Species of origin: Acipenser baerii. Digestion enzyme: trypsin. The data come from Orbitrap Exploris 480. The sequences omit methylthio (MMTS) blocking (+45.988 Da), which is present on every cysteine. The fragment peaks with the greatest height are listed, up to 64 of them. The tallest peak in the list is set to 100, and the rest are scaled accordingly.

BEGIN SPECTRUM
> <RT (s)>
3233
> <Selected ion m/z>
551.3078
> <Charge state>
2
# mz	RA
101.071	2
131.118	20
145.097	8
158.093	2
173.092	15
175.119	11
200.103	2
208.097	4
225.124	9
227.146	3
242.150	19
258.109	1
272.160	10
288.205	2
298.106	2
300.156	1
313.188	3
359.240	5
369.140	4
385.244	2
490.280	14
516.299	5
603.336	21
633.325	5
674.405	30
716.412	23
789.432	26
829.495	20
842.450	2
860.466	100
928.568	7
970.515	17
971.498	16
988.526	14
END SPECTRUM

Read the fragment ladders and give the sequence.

The precursor appears at m/z 551.3078 with charge 2+; its neutral mass is 1100.601 Da.

The y series goes from the C-terminus, and its starting value is water plus a proton (19.018):
y1 175.119: +156.101 = R
y2 288.205: +113.086 = L/I
y3 359.240: +71.035 = A
y4 490.280: +131.040 = M
y6 674.405: +184.125 = perhaps A + L/I (order unknown)
y7 789.432: +115.027 = D
y8 860.466: +71.034 = A
y9 988.526: +128.060 = Q
From the end of the y ladder to the whole peptide (MH+): 113.08 = L/I

b series | from N-terminus | start H+ (1.007):
b2 242.150: +241.143 = perhaps L/I + Q (order unknown)
b3 313.188: +71.038 = A

That gives LQAD<gap 184.125>MALR; these steps do not settle the rest. Leu and Ile weigh the same, so both are written L.

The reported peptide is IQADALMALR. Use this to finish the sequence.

Gap 184.125 -> AL (184.121)
Its calculated mass is 1100.601 Da, and the precursor gives 1100.601.

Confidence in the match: firm
Identified fragments: 101.071 = Imm-Q, 158.093 = y1-NH3, 175.119 = y1, 200.103 = int(QA), 225.124 = b2-NH3, 242.150 = b2, 258.109 = int(ADA), 288.205 = y2, 300.156 = int(DAL), 313.188 = b3, 359.240 = y3, 490.280 = y4, 674.405 = y6, 789.432 = y7, 842.450 = y8-H2O, 860.466 = y8, 970.515 = y9-H2O, 971.498 = y9-NH3, 988.526 = y9